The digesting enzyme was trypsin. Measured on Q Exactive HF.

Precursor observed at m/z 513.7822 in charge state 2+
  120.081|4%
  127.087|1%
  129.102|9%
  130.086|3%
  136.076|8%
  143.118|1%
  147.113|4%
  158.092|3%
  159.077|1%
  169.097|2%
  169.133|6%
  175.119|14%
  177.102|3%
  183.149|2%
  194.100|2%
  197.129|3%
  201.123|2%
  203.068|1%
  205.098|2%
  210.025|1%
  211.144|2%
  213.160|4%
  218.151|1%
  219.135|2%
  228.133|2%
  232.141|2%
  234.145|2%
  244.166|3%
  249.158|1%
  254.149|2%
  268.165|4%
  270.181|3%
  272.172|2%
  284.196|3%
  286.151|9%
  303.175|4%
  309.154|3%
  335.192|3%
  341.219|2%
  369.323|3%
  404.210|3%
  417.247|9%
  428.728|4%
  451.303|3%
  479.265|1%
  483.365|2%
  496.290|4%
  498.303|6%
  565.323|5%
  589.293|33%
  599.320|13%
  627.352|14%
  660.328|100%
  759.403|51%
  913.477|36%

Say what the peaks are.
- a2, 143.12
- y1-NH3, 158.09
- internal PV-CO, 169.13
- y1, 175.12
- internal PV, 197.13
- internal VAG, 228.13
- internal GPV, 254.15
- b3, 268.17
- y2-H2O, 286.15
- y3, 417.25
- y8 2+, 428.73
- y5, 589.29
- y6, 660.33
- y7, 759.40
- y9, 913.48

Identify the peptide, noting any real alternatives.
1) IGPVAGDLER, 99%